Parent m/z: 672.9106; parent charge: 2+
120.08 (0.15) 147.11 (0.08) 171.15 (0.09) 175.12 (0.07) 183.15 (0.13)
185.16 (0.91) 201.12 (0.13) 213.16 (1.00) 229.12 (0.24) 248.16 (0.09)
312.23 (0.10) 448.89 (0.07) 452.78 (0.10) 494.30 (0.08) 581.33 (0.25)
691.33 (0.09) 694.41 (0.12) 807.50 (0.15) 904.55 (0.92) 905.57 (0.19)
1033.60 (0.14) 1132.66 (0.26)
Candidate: LVVEPLLSFVTK (0.99)
Mods: none | Precursor mass error: +0.2 ppm | Explained intensity: 88% | Cleavages seen: 9 of 11 | From protein: Conserved oligomeric Golgi complex subunit 3 (LOC101251770, A0A3Q7FY89) | Residues: 650-661 | Neutral mass: 1343.807 Da | Order not fixed by the main ion series: L1-V2, F9-V10
Explained peaks:
120.08  imm(F)
147.11  y1
185.16  a2
201.12  int(LS)
213.16  b2
229.12  int(VE)
248.16  y2
312.23  b3
452.78  y8(2+)
494.30  y4
581.33  y5
694.41  y6
807.50  y7
904.55  y8
1033.60  y9
1132.66  y10

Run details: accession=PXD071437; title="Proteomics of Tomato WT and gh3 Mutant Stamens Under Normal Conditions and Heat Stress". The specimen is from Solanum lycopersicum. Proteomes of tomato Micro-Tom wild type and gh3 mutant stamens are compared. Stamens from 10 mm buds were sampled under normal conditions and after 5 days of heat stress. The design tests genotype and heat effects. Sample conditions: strain: Micro-Tom; material: stamens from 10 mm floral buds. Proteolysis: trypsin. The measurements were made on Q Exactive.